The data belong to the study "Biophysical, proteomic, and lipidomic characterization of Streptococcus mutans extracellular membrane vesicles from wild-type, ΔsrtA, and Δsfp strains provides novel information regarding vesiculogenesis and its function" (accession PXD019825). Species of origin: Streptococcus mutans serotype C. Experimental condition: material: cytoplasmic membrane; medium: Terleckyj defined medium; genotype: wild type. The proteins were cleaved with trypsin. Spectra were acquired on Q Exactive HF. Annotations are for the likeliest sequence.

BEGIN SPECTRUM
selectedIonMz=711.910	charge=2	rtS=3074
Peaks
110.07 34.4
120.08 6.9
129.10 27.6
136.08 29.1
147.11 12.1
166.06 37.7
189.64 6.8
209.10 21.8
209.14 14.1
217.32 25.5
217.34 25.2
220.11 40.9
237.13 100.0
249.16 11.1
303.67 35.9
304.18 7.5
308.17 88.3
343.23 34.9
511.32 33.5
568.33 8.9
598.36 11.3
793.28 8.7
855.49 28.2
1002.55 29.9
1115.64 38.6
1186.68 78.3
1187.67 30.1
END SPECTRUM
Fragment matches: y1 +K at 147.11, y3 +PV at 343.23, y5 +PA at 511.32, y6 +S at 598.36, y9 +SVA at 855.49, y10 +F at 1002.55, y11 +L at 1115.64, y12 +A at 1186.68, b2 +VH at 237.13, b3 +A at 308.17, b5 +LF at 568.33, y1-H2O at 129.10, a2 at 209.14, HA internal at 209.10, imm. H at 110.07, imm. F at 120.08
Best hit: VHALFSVASPAPVK
Est. probability: 0.99
Modified residues: none; Chemical formula: C67H107N17O17; Intensity explained: 69%; Backbone bonds with an ion: 8 of 13; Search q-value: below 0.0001; Organism: Streptococcus mutans; Precursor neutral mass: 1421.805 Da